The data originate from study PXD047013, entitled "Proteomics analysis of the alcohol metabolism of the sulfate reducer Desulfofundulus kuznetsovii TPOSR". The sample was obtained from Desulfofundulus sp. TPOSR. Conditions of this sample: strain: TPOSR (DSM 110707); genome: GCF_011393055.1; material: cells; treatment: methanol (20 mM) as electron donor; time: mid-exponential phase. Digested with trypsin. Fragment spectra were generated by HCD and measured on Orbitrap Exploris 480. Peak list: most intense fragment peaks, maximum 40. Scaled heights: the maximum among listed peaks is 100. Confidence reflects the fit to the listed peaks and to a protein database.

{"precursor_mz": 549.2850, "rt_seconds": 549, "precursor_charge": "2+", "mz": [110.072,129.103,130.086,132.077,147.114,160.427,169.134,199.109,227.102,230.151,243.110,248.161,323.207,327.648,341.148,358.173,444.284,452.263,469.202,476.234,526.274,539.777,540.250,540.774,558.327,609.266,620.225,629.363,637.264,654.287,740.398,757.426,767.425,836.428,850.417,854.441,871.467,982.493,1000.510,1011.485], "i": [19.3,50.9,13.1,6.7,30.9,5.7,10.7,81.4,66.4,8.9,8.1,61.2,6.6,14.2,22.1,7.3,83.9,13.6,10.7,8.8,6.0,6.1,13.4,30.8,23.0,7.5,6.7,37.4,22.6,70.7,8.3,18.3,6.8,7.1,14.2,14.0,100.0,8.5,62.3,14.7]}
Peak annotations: 129.10 y1-H2O; 130.09 y1-NH3; 147.11 y1; 199.11 a2; 227.10 b2; 230.15 y2-H2O; 243.11 NQ internal; 248.16 y2; 341.15 b3; 444.28 y4; 469.20 b4; 540.25 b5; 540.77 p-NH3 2+; 558.33 y5; 629.36 y6; 637.26 b6-NH3; 654.29 b6; 740.40 y7-NH3; 757.43 y7; 850.42 b8; 854.44 y8-NH3; 871.47 y8; 982.49 y9-H2O; 1000.51 y9
Top candidate: PENQANPVTK
Confidence: very strong, 99%
Error: +3.8 ppm
Share of listed intensity explained: 85%
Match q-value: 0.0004
Protein match: FecR family protein (SAMN02745219_00178, A0A1M6AKB5)
Precursor neutral mass: 1096.555 Da
Specificity: one end was not made by the enzyme
Residues whose order the peaks leave open: P7-V8